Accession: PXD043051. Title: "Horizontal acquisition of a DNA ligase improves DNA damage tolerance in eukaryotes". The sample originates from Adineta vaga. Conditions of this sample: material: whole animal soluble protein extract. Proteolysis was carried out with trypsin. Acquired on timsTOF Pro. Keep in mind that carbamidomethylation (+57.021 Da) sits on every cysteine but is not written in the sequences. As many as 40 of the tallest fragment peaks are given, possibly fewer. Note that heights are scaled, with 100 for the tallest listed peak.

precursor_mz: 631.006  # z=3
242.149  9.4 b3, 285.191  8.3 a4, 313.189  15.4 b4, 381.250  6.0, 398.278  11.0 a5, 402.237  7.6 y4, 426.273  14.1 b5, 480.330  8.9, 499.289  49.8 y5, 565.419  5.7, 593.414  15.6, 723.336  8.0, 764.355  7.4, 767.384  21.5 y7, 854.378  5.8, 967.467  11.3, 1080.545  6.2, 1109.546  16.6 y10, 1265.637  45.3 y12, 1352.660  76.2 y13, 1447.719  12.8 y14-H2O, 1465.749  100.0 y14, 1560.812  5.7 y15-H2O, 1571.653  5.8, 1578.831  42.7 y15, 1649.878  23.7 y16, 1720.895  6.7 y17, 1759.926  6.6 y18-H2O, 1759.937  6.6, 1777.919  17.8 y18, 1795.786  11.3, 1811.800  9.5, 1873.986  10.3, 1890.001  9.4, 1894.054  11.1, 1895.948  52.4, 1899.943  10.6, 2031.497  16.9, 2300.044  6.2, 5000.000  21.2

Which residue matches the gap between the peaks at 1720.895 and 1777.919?
Peak-to-peak difference 57.024; matches glycine (G), residue mass 57.021.

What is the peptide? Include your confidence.
LGAAILSGVDNIHMPPGTK, 0.99

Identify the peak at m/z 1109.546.
The ion y10 gives the peak at m/z 1109.546; it corresponds to the last 10 residues (DNIHMPPGTK), charge 1+.

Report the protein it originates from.
rRNA 2'-O-methyltransferase fibrillarin (EDS130_LOCUS25507, A0A814QCR4, Adineta ricciae), residues 133 to 151 (not unique: other genes encoding it, 7).

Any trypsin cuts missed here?
There are none.

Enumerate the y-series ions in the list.
y4, y5, y7, y10, y12, y13, y14, y15, y16, y17 and y18.